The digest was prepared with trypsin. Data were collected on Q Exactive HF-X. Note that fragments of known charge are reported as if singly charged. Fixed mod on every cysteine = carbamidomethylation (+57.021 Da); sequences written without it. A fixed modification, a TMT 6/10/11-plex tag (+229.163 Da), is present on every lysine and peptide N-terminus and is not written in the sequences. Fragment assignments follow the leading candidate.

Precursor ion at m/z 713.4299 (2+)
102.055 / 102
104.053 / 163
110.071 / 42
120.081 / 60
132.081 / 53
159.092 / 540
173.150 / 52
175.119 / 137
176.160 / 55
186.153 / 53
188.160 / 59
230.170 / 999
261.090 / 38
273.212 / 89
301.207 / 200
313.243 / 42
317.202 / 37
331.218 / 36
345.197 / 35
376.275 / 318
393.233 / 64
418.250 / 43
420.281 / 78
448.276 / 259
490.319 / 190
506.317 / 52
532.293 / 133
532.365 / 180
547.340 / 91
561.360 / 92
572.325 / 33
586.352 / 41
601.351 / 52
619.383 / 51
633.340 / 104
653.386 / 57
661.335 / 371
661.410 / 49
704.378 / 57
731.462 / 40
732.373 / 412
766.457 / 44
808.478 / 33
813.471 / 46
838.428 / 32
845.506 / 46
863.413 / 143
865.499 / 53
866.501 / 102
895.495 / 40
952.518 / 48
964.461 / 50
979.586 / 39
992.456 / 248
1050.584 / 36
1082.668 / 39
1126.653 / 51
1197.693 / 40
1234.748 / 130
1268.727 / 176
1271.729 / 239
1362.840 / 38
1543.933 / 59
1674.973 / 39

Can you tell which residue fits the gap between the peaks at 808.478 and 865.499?
That is a gap of 57.021, so it matches glycine (G) (residue mass 57.021).

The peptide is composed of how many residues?
Length: 9 residues.

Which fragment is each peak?
m/z 376.275: y1 +K
m/z 532.365: y3 +GV
m/z 661.410: y4 +E
m/z 808.478: y5 +F
m/z 865.499: y6 +G
m/z 301.207: b1 +A
m/z 448.276: b2 +F
m/z 561.360: b3 +I
m/z 1050.584: b8
m/z 273.212: a1
m/z 420.281: a2
m/z 102.055: imm(E)
m/z 120.081: imm(F)
m/z 230.170: intact tag

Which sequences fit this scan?
AFIGFEGVK (prob. 99%)

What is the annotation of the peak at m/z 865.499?
The m/z 865.499 peak is y6, meaning the last 6 residues (GFEGVK), charge 1+.

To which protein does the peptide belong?
Desmoplakin (DSP, P15924), residues 2694 to 2702.

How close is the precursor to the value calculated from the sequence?
Error in ppm: +1.3 (calculated m/z 713.4289).